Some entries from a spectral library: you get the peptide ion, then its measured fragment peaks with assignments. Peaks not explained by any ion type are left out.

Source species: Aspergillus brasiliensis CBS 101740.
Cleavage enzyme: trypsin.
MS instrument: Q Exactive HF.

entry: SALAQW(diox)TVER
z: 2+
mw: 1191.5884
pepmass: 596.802
productMz: [84.045, 86.097, 101.071, 112.087, 131.081, 157.133, 159.076, 175.119, 185.128, 200.102, 201.124, 254.149, 272.159, 287.132, 304.162, 313.186, 343.197, 403.231, 504.279, 704.334, 705.328, 722.342, 833.382, 850.414, 921.445, 1034.513]
int: [80, 1000, 125, 36, 261, 148, 366, 373, 217, 100, 46, 50, 506, 54, 68, 49, 122, 93, 193, 407, 136, 115, 45, 275, 364, 114]
assignment: ["immonium E-H2O", "immonium L/I", "immonium Q", "immonium R-NH3", "a2", "AL-CO internal", "b2", "y1", "AL internal", "AQ internal", "TV internal", "b3-H2O", "b3", "y2-NH3", "y2", "LAQ internal", "b4", "y3", "y4", "y5-H2O", "y5-NH3", "y5", "y6-NH3", "y6", "y7", "y8"]
Match confidence: highly likely, 90%